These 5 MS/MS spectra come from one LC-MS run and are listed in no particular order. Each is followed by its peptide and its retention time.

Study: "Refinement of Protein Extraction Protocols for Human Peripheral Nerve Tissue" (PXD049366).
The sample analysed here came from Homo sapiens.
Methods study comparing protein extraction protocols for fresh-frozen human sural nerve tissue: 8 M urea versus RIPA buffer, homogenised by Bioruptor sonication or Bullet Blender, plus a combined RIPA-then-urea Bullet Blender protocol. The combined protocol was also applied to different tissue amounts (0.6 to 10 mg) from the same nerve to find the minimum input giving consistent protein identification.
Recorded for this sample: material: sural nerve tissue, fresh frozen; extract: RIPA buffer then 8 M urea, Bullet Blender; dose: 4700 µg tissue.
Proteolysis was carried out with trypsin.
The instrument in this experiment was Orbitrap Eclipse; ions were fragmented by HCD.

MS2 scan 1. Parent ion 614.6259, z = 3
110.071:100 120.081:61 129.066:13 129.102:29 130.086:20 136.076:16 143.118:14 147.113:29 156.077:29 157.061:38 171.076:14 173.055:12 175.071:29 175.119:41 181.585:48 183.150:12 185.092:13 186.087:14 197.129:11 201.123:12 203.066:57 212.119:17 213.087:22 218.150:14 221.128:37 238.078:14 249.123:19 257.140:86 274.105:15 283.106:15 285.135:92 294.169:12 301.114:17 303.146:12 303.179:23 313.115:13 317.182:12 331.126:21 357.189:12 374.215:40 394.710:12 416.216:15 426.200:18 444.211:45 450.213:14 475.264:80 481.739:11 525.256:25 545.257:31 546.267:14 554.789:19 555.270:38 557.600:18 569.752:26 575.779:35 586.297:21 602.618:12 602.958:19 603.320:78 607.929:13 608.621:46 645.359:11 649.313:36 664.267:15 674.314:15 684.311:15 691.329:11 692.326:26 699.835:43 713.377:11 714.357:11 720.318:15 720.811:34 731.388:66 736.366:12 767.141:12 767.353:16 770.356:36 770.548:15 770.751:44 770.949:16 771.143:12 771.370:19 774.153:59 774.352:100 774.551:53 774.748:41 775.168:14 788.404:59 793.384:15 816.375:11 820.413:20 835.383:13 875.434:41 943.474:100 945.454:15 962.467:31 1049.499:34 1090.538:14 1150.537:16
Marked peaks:
m/z 175.12: y1+
m/z 303.18: y2+
m/z 374.22: y3+
m/z 475.26: y4+
m/z 603.32: y5+
m/z 731.39: y6+
m/z 788.40: y7+
m/z 394.71: y7++
m/z 875.43: y8+
m/z 962.47: y9+
m/z 481.74: y9++
m/z 1049.50: y10+
m/z 525.26: y10++
m/z 1150.54: y11+
m/z 575.78: y11++
m/z 649.31: y12++
m/z 699.84: y13++
m/z 820.41: y16++
m/z 203.07: b2+
m/z 274.11: b3+
m/z 331.13: b4+
m/z 444.21: b5+
m/z 545.26: b6+
m/z 692.33: b7+
m/z 793.38: b8+
m/z 357.19: y3-NH3+
m/z 586.30: y5-NH3+
m/z 713.38: y6-H2O+
m/z 714.36: y6-NH3+
m/z 771.37: y7-NH3+
m/z 945.45: y9-NH3+
m/z 691.33: y13-NH3++
m/z 313.12: b4-H2O+
m/z 426.20: b5-H2O+
m/z 674.31: b7-H2O+
m/z 175.07: a2+
m/z 416.22: a5+
m/z 608.62: prec-H2O+++
m/z 129.07: internal AG
m/z 186.09: internal GQ
m/z 221.13: internal TF-CO
m/z 249.12: internal TF
m/z 120.08: immonium F
Proposed peptides:
1. SDAGLTFTSSSGQQTAQR (prob. 99%)
Retention time: 55.2 min

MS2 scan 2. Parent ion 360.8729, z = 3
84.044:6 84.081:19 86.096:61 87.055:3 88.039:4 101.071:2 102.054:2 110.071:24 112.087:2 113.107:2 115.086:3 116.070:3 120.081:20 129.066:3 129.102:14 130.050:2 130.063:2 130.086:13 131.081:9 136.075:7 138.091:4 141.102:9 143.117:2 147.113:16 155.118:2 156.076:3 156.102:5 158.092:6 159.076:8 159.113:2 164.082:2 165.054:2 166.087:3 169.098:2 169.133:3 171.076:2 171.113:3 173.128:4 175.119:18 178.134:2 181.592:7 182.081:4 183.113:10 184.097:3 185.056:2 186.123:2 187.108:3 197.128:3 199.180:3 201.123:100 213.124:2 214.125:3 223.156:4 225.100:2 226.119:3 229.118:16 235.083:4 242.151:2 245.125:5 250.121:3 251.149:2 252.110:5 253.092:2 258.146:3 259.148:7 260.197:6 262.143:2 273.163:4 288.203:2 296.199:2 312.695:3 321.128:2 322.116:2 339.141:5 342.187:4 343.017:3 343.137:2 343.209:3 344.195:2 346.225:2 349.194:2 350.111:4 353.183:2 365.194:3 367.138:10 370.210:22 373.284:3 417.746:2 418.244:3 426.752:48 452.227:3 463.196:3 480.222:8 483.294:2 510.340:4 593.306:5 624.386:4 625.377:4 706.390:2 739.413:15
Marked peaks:
m/z 147.11: y1+
m/z 260.20: y2+
m/z 373.28: y3+
m/z 510.34: y4+
m/z 624.39: y5+
m/z 312.70: y5++
m/z 739.41: y6+
m/z 370.21: y6++
m/z 426.75: y7++
m/z 483.29: y8++
m/z 229.12: b2+
m/z 129.10: y1-H2O+
m/z 130.09: y1-NH3+
m/z 418.24: y7-NH3++
m/z 88.04: a1+
m/z 201.12: a2+
m/z 223.16: internal HI-CO
m/z 251.15: internal HI
m/z 252.11: internal NH
m/z 365.19: internal NHI
m/z 367.14: internal N(+0.98)NH
m/z 480.22: internal LN(+0.98)NH
m/z 84.08: immonium K-NH3
m/z 86.10: immonium L/I
m/z 87.06: immonium N
m/z 110.07: immonium H
Proposed peptides:
1. DLLN(+0.98)NHILK (prob. 95%)
Retention time: 71.1 min

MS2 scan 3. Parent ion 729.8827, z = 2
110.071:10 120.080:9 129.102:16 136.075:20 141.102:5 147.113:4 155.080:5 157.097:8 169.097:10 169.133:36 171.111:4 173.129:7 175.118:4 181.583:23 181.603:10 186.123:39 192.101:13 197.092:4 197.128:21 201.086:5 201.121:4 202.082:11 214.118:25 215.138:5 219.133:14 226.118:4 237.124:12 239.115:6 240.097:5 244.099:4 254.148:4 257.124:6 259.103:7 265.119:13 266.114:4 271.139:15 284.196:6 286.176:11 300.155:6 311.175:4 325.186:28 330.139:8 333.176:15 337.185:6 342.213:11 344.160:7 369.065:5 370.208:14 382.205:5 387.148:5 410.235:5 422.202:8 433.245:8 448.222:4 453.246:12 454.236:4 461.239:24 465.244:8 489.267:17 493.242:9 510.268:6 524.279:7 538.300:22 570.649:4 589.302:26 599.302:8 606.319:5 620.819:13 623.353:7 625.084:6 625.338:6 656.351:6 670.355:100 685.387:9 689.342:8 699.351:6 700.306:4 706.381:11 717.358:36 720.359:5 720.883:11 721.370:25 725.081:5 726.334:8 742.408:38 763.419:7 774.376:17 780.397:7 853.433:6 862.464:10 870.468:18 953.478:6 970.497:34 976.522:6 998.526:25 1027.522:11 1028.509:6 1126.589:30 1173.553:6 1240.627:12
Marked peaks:
m/z 219.13: y2+
m/z 333.18: y3+
m/z 489.27: y5+
m/z 685.39: y7+
m/z 742.41: y8+
m/z 870.47: y9+
m/z 998.53: y10+
m/z 265.12: b2+
m/z 461.24: b4+
m/z 589.30: b5+
m/z 717.36: b6+
m/z 774.38: b7+
m/z 970.50: b9+
m/z 1027.52: b10+
m/z 1126.59: b11+
m/z 1240.63: b12+
m/z 201.12: y2-H2O+
m/z 344.16: b3-H2O+
m/z 699.35: b6-H2O+
m/z 953.48: b9-NH3+
m/z 237.12: a2+
m/z 433.25: a4+
m/z 720.88: prec-H2O++
m/z 721.37: prec-NH3++
m/z 254.15: internal GPV
m/z 271.14: internal GVN
m/z 325.19: internal PVQ
m/z 370.21: internal VGVN
m/z 382.21: internal QGPV
m/z 453.25: internal PVQQ
m/z 510.27: internal PVQQG
m/z 136.08: immonium Y
Proposed peptides:
1. YTPVQQGPVGVNVT (prob. 99%)
Retention time: 81.1 min

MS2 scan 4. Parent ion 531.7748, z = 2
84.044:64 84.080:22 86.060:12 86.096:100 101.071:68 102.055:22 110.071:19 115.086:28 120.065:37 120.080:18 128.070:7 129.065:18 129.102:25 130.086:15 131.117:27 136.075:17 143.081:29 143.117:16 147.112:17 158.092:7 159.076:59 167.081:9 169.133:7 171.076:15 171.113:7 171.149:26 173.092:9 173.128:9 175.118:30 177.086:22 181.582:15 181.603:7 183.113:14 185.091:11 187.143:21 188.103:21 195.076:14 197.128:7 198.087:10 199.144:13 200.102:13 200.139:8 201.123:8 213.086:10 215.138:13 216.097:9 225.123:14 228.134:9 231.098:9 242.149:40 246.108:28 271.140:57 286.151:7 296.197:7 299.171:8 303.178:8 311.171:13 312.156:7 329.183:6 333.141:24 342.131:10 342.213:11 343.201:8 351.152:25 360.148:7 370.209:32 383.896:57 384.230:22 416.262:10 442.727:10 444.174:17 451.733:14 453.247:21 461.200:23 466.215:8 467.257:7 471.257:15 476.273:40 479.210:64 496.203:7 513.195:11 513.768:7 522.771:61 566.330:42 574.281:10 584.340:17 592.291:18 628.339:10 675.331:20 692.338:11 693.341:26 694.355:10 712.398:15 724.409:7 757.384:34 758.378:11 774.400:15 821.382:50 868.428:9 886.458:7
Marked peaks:
m/z 120.07: y1+
m/z 177.09: y2+
m/z 351.15: y4+
m/z 479.21: y5+
m/z 592.29: y6+
m/z 693.34: y7+
m/z 143.08: b2+
m/z 271.14: b3+
m/z 370.21: b4+
m/z 471.26: b5+
m/z 584.34: b6+
m/z 712.40: b7+
m/z 886.46: b9+
m/z 102.06: y1-H2O+
m/z 159.08: y2-H2O+
m/z 246.11: y3-H2O+
m/z 333.14: y4-H2O+
m/z 461.20: y5-H2O+
m/z 574.28: y6-H2O+
m/z 675.33: y7-H2O+
m/z 774.40: y8-H2O+
m/z 453.25: b5-H2O+
m/z 566.33: b6-H2O+
m/z 115.09: a2+
m/z 342.21: a4+
m/z 522.77: prec-H2O++
m/z 173.13: internal VT-CO
m/z 183.11: internal VT-H2O
m/z 187.14: internal TI-CO
m/z 188.10: internal QS-CO
m/z 197.13: internal TI-H2O
m/z 198.09: internal QS-H2O
m/z 200.10: internal AQ
m/z 200.14: internal QV-CO
m/z 201.12: internal VT
m/z 215.14: internal TI
m/z 216.10: internal QS
m/z 228.13: internal QV
m/z 242.15: internal IQ
m/z 299.17: internal AQV
m/z 311.17: internal QVT-H2O
m/z 329.18: internal QVT
m/z 360.15: internal QSSG
m/z 84.04: immonium Q-NH3
m/z 86.10: immonium L/I
m/z 101.07: immonium Q
Proposed peptides:
1. AAQVTIQSSGT (prob. 99%)
Retention time: 44.7 min

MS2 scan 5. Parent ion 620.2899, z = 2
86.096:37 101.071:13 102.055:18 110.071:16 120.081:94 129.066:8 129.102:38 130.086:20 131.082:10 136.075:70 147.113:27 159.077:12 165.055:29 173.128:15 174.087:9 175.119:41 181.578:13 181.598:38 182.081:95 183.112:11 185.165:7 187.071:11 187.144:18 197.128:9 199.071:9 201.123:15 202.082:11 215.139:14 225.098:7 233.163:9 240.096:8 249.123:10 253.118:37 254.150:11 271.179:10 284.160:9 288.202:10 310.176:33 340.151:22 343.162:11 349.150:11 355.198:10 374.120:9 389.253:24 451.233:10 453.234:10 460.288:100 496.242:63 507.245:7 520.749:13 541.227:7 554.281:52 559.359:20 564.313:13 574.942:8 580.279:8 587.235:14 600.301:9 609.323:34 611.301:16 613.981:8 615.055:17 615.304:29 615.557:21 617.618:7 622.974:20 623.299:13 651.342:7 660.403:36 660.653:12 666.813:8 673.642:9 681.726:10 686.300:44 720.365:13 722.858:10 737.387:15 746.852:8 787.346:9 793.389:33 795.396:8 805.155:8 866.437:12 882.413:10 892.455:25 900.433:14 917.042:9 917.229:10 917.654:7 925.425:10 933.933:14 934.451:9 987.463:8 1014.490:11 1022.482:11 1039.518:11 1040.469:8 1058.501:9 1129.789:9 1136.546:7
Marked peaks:
m/z 182.08: y1+
m/z 253.12: y2+
m/z 340.15: y3+
m/z 453.23: y4+
m/z 554.28: y5+
m/z 343.16: b4+
m/z 587.24: b6+
m/z 686.30: b7+
m/z 787.35: b8+
m/z 900.43: b9+
m/z 987.46: b10+
m/z 1058.50: b11+
m/z 882.41: b9-H2O+
m/z 374.12: internal EDE
m/z 86.10: immonium L/I
m/z 102.06: immonium E
m/z 136.08: immonium Y
Proposed peptides:
1. GGVEDEVTLSAY (prob. 99%)
Retention time: 94.4 min